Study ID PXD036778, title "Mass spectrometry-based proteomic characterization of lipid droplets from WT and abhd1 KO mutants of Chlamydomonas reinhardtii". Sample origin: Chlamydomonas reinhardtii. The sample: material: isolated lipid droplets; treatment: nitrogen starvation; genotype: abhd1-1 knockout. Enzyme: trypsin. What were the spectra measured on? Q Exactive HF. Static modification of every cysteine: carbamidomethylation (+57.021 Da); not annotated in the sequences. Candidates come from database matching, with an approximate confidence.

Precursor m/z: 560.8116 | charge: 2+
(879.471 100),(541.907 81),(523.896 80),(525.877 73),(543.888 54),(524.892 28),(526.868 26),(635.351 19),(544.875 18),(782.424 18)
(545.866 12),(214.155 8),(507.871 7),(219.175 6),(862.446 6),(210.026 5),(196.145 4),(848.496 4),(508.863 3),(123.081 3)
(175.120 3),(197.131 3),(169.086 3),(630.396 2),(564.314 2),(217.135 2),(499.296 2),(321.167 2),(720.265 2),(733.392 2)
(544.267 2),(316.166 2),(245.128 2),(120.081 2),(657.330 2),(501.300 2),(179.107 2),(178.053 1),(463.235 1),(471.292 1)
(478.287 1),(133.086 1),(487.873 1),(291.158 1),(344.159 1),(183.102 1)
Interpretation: QIPFAFLER
Match confidence: high
Alternatives: n/a
Mods: none
Elemental formula: C54H81N13O13
Precursor error: +0.9 ppm
Cleavages seen: 5 of 8
From protein: Uncharacterized protein (CHLRE_04g225900v5, A8IT75)
Neutral mass: 1119.609 Da
Order not shown by the fragments: Q1-I2, F6-E8
Identified fragments:
(879.471 100) [y7+],(541.907 81) [?],(523.896 80) [?],(525.877 73) [?],(543.888 54) [?],(524.892 28) [?],(526.868 26) [?],(635.351 19) [y5+],(544.875 18) [?],(782.424 18) [y6+]
(545.866 12) [?],(214.155 8) [a2+],(507.871 7) [?],(219.175 6) [?],(862.446 6) [y7-NH3+],(210.026 5) [?],(196.145 4) [?],(848.496 4) [?],(508.863 3) [?],(123.081 3) [?]
(175.120 3) [y1+],(197.131 3) [?],(169.086 3) [?],(630.396 2) [?],(564.314 2) [y4+],(217.135 2) [?],(499.296 2) [?],(321.167 2) [?],(720.265 2) [?],(733.392 2) [?]
(544.267 2) [?],(316.166 2) [internal PFA],(245.128 2) [?],(120.081 2) [immonium F],(657.330 2) [?],(501.300 2) [?],(179.107 2) [?],(178.053 1) [?],(463.235 1) [internal PFAF],(471.292 1) [?]
(478.287 1) [?],(133.086 1) [?],(487.873 1) [?],(291.158 1) [?],(344.159 1) [?],(183.102 1) [?]